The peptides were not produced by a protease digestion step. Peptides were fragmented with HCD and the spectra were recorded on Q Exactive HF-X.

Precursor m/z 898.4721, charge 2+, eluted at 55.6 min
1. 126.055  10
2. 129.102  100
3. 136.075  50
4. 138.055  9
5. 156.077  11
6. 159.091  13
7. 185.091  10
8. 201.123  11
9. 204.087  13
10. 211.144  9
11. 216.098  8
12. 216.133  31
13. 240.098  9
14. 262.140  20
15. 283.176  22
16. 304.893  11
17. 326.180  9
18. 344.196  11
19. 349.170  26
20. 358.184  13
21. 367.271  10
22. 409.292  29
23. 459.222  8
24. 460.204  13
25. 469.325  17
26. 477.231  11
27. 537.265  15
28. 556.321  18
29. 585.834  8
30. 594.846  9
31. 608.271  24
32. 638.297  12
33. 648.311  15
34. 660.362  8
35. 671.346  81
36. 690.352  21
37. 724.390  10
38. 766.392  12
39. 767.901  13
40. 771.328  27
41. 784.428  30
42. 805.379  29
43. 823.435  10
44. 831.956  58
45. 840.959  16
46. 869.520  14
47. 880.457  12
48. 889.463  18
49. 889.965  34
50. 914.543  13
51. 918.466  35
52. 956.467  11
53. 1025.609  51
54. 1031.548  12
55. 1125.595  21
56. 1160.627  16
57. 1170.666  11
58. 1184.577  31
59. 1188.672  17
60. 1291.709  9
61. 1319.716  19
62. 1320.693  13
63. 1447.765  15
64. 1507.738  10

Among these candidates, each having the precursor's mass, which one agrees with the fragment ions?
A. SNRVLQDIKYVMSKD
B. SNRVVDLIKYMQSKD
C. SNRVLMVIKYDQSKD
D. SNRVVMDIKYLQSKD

Candidate B. Number of matched b and y ions: 7 for A, 19 for B, 10 for C and 11 for D.

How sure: 0.99
Labelled peaks: imm. Y at 136.075, int. QS at 216.098, int. SK at 216.133, y2 at 262.140, y3 at 349.170, b3 at 358.184, y4-H2O at 459.222, y4-NH3 at 460.204, y4 at 477.231, b5 at 556.321, b10-H2O(2+) at 585.834, b10(2+) at 594.846, y5 at 608.271, b11(2+) at 660.362, b6 at 671.346, b12(2+) at 724.390, b13(2+) at 767.901, y6 at 771.328, b7 at 784.428, b14-NH3(2+) at 823.435, b14(2+) at 831.956, prec-H2O(2+) at 889.463, prec-NH3(2+) at 889.965, b9 at 1025.609, y9 at 1125.595, b10-H2O at 1170.666, b10 at 1188.672, b11 at 1319.716, b12 at 1447.765